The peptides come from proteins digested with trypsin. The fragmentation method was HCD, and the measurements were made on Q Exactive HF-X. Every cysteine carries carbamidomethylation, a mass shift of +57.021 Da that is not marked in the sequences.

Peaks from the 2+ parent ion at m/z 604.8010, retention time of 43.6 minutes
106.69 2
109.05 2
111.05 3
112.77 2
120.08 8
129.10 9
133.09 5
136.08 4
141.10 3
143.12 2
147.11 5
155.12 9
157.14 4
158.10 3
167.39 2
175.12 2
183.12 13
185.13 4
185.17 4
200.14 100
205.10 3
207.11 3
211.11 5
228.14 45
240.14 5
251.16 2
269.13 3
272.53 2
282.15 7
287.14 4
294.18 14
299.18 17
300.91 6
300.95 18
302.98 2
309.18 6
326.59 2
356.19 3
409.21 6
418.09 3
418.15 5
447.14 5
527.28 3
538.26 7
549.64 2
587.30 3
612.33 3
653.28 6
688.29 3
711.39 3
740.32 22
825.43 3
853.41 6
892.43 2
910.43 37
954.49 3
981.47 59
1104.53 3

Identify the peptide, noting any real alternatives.
NLAGLSDEDFK
Estimated probability: 99%

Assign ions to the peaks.
147.11 y1, 294.18 y2, 409.21 y3, 538.26 y4, 653.28 y5, 740.32 y6, 853.41 y7, 910.43 y8, 981.47 y9, 228.14 b2, 299.18 b3, 356.19 b4, 129.10 y1-H2O, 211.11 b2-NH3, 282.15 b3-NH3, 200.14 a2, 157.14 internal LA-CO, 185.13 internal LA, 447.14 internal SDED, 120.08 imm F

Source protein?
Pyruvate dehydrogenase (CKN69_08860, A0A2R7ZVM7, Carnobacterium divergens), residues 7 to 17 (not unique: other genes encoding it, 1).

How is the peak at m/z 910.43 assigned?
The peak at m/z 910.43 is assigned to y8, which represents the last 8 residues (GLSDEDFK), charge 1+.

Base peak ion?
Ion: a2. m/z: 200.14. Corresponds to the first 2 residues (NL), charge 1+, minus CO.

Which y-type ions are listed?
y1, y2, y3, y4, y5, y6, y7, y8 and y9.